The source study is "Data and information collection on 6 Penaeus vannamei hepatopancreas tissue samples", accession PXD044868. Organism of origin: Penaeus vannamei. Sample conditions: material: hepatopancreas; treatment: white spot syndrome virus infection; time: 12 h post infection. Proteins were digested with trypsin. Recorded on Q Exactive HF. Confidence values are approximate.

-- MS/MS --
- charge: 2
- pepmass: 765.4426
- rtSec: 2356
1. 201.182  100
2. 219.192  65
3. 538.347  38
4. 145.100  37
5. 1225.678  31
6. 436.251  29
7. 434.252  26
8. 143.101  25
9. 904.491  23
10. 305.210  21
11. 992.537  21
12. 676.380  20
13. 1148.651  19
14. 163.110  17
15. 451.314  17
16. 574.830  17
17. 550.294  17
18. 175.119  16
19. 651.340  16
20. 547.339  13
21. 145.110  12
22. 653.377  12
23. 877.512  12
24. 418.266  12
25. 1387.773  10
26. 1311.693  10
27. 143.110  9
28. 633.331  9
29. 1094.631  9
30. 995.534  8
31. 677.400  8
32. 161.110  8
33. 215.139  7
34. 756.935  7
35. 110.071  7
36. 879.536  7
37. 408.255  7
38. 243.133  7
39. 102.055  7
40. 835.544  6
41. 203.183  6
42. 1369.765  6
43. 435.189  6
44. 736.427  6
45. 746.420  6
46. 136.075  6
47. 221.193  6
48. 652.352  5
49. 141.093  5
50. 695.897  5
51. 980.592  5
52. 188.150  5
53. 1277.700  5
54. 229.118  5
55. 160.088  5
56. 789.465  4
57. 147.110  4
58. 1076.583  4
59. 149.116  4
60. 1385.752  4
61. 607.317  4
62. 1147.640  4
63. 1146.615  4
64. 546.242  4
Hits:
- (itraq8)-MNTLLDSK(itraq8) | firm, 99%
PTMs: an iTRAQ 8-plex tag on the N-terminus and an iTRAQ 8-plex tag on K8 | Chemical formula: C52[13C]14H116N16[15N]2O20S | Calculated mass: 1528.8744 Da | Precursor error: -2.5 ppm | Backbone bonds with an ion: 6 of 7 | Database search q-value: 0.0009 | Specificity: one end was not made by the enzyme | Residues the ladder does not order: none
Peak annotations: 538.347 (y2), 436.251 (b1), 305.210 (intact tag), 992.537 (b6), 451.314 (y1), 550.294 (b2), 651.340 (b3), 653.377 (y3), 877.512 (b5), 633.331 (b3-H2O), 1094.631 (y7), 756.935 (precursor-NH3++), 879.536 (y5), 408.255 (a1), 746.420 (b4-H2O), 980.592 (y6)